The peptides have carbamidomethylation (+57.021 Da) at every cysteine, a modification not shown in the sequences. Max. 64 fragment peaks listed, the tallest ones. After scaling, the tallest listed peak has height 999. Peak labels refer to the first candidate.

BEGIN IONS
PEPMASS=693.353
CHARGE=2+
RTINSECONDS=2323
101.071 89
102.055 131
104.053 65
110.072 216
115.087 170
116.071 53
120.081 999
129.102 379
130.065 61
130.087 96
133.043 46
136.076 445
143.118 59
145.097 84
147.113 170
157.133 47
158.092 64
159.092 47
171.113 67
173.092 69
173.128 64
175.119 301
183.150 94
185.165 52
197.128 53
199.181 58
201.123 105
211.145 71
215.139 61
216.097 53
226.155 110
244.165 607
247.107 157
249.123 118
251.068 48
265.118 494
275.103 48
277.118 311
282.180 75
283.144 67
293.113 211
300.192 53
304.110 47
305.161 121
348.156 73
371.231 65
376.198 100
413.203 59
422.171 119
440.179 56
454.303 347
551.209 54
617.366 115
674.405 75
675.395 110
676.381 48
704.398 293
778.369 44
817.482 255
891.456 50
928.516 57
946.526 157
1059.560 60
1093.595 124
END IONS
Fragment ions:
| m/z | ion |
|---|---|
| 120.081 | imm F |
| 244.165 | y2+ |
| 265.118 | a2+ |
| 136.076 | imm Y |
| 129.102 | y1-H2O+ |
| 454.303 | y4+ |
| 277.118 | internal FE |
| 704.398 | y6+ |
| 817.482 | y7+ |
| 293.113 | b2+ |
| 147.113 | y1+ |
| 946.526 | y8+ |
| 102.055 | a1+ |
| 1093.595 | y9+ |
| 422.171 | b3-H2O+ |
| 249.123 | internal FE-CO |
| 617.366 | y5+ |
| 226.155 | y2-H2O+ |
| 201.123 | internal IS |
| 130.087 | y1-NH3+ |
| 183.150 | internal PL-CO |
| 348.156 | internal SYP |
| 211.145 | internal PL |
| 173.128 | internal IS-CO |
| 928.516 | y8-H2O+ |
| 440.179 | b3+ |
| 551.209 | b4-H2O+ |
| 275.103 | b2-H2O+ |
Possible peptides:
1. EYFEISYPLPK - 99%
Chemical formula: C68H96N12O19 | Calculated mass: 1384.6915 Da | Cleavages seen: 8 of 10 | Stretches of unproven order: E1-Y2, P8-L9

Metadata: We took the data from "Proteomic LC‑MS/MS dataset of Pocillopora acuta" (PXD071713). This one is from Pocillopora acuta. Recorded for this sample: material: whole larvae (pool of 10); time: stage 4 settler. Protease: trypsin. Instrument: Q Exactive HF (fragmentation by HCD).